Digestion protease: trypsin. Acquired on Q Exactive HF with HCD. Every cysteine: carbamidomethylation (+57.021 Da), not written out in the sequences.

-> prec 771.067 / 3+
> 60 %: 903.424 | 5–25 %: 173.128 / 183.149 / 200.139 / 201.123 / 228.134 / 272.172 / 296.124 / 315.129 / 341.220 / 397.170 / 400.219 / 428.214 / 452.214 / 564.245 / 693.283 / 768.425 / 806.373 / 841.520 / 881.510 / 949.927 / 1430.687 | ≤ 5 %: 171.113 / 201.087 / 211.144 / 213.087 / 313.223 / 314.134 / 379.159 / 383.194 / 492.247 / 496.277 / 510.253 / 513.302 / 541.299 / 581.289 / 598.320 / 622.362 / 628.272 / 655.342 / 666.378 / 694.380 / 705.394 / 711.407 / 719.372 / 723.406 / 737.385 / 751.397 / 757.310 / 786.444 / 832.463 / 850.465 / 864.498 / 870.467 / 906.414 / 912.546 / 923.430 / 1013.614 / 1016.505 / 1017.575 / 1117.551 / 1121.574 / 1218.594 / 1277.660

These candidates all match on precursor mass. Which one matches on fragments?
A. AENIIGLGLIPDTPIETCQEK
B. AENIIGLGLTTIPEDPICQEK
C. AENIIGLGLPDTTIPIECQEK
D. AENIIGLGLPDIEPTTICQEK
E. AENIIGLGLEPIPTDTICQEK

Final answer: C, AENIIGLGLPDTTIPIECQEK.

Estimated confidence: 99%
What each peak is: 171.113 = int IG, 183.149 = int LP-CO, 200.139 = int NI-CO, 201.087 = b2, 211.144 = int LP, 213.087 = int PD, 228.134 = int NI, 296.124 = int PDT-H2O, 314.134 = int PDT, 315.129 = b3, 341.220 = int NII, 383.194 = int GLPD, 400.219 = a4, 428.214 = b4, 452.214 = y7++, 513.302 = a5, 541.299 = b5, 564.245 = y4, 581.289 = b6-NH3, 598.320 = b6, 628.272 = int PIECQ, 693.283 = y5, 694.380 = b7-NH3, 711.407 = b7, 751.397 = b8-NH3, 768.425 = b8, 806.373 = y6, 881.510 = b9, 903.424 = y7, 1016.505 = y8, 1117.551 = y9, 1218.594 = y10, 1430.687 = y12